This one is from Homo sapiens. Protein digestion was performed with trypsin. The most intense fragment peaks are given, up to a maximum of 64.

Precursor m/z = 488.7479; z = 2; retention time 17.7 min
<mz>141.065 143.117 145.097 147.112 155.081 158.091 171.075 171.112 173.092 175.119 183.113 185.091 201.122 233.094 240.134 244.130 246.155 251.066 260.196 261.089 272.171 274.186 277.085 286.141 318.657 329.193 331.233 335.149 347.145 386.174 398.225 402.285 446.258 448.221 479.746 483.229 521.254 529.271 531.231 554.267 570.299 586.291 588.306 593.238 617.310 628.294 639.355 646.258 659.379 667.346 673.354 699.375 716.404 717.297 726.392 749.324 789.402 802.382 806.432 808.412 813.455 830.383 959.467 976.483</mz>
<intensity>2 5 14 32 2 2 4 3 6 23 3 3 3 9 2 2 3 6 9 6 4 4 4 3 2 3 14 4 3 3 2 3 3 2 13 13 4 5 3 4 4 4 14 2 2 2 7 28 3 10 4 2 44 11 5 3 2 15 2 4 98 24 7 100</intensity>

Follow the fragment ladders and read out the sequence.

With a charge of 2+, the precursor at m/z 488.7479 amounts to 975.481 Da as a neutral molecule.

y ions, from the C-terminus, starting at water plus a proton (19.018):
y1 147.112: +128.094 = K
y2 260.196: +113.084 = L/I
y3 331.233: +71.037 = A
y4 446.258: +115.025 = D
y6 659.379: +213.121 = tentatively G + R, or N + V, order unknown
y7 716.404: +57.025 = G
y8 813.455: +97.051 = P
Gap between the last y ion and the whole peptide (MH+): 163.03 = M(+31.99)

The b ions, taken from the N-terminus, build up from a proton (1.007):
b2 261.089: +260.082 = tentatively E + M, order unknown
b? 531.231: +270.142 = tentatively N + R, order unknown
b? 646.258: +115.027 = D
b? 717.297: +71.039 = A
b? 830.383: +113.086 = L/I
Last b -> MH+ - H2O (whole peptide): 128.09 = K

Sequence with mass gaps: M(+31.99)PG<gap 213.121>DALK. L is written for L/I.

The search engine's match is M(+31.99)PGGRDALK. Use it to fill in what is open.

GR accounts for the 213.121 gap (calc. 213.123).
Whole peptide: calculated 975.481 Da, measured 975.481.

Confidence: 0.90
Interpreted peaks: 147.112 y1; 155.081 PG internal; 233.094 a2; 260.196 y2; 261.089 b2; 331.233 y3; 386.174 GGRD internal; 398.225 y8-H2O²⁺; 446.258 y4; 483.229 PGGRD internal; 531.231 b5; 554.267 PGGRDA internal; 646.258 b6; 659.379 y6; 699.375 y7-NH3; 716.404 y7; 717.297 b7; 802.382 a8; 813.455 y8; 830.383 b8; 976.483 prec